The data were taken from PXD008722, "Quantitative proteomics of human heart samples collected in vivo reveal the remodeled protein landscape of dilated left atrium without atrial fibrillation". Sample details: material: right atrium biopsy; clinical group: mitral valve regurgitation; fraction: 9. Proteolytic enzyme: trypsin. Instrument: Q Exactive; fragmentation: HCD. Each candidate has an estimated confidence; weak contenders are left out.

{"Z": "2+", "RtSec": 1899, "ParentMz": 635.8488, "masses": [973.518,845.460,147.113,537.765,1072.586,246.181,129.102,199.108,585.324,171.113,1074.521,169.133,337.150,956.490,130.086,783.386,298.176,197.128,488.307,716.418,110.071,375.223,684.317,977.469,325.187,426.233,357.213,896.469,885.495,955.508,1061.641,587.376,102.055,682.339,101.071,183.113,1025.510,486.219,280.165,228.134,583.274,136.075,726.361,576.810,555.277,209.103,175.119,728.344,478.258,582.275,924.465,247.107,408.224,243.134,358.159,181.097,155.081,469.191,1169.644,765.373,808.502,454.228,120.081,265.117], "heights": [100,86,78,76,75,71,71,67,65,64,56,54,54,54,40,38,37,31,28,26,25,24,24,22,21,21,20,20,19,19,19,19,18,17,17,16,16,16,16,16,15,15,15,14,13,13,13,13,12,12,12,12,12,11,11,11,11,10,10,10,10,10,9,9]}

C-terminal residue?
The residue is lysine (K).

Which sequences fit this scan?
TPVQEEVIEVK (confidence 0.99)

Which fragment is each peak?
973.518 [y8]; 845.460 [y7]; 147.113 [y1]; 1072.586 [y9]; 246.181 [y2]; 129.102 [y1-H2O]; 199.108 [b2]; 585.324 [y10^2]; 171.113 [a2]; 169.133 [PV-CO internal]; 956.490 [y8-NH3]; 130.086 [y1-NH3]; 783.386 [b7]; 298.176 [b3]; 197.128 [PV internal]; 488.307 [y4]; 716.418 [y6]; 375.223 [y3]; 684.317 [b6]; 325.187 [PVQ internal]; 426.233 [b4]; 357.213 [y3-H2O]; 896.469 [b8]; 955.508 [y8-H2O]; 587.376 [y5]; 102.055 [imm E]; 682.339 [PVQEEV internal]; 101.071 [imm Q]; 1025.510 [b9]; 486.219 [VQEE internal]; 280.165 [b3-H2O]; 228.134 [VQ internal]; 583.274 [PVQEE internal]; 576.810 [y10-NH3^2]; 555.277 [b5]; 478.258 [y8-H2O^2]; 408.224 [b4-H2O]; 243.134 [IE internal]; 358.159 [EEV internal]; 181.097 [b2-H2O]; 1169.644 [y10]; 765.373 [b7-H2O]; 454.228 [PVQE internal]

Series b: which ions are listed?
b2, b3, b4, b5, b6, b7, b8 and b9.

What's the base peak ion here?
Identity of m/z 973.518: y8 - the last 8 residues (QEEVIEVK), charge 1+.